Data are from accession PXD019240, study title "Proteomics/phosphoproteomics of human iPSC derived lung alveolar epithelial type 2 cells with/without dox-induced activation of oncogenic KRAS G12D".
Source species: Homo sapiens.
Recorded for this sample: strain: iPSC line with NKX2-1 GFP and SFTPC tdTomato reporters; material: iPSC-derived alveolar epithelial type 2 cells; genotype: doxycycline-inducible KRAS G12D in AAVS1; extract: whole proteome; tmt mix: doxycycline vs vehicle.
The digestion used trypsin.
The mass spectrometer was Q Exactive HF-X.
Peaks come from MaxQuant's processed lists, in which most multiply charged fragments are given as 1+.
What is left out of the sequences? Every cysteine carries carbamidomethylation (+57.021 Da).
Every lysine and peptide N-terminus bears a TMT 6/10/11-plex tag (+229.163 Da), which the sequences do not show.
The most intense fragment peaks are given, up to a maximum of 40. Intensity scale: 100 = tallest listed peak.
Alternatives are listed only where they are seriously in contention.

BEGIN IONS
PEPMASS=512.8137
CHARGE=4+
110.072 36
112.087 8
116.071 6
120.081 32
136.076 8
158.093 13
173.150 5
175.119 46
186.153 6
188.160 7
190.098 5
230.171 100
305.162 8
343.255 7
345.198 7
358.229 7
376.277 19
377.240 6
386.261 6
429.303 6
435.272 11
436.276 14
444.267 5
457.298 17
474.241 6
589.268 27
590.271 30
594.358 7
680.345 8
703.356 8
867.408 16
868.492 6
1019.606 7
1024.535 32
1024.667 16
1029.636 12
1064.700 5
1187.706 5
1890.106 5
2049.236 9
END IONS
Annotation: 376.277 = y1 | 1019.606 = y7 | 444.267 = b2 | 1029.636 = b5 | 1187.706 = b7 | 594.358 = b7++ | 112.087 = imm(R-NH3) | 230.171 = whole tag
Likeliest peptide: VDKLDASESLRK (probable, 90%)
Intensity explained: 28%
Bond coverage: 4 of 11
Organism: Homo sapiens
Measured neutral mass: 2047.226 Da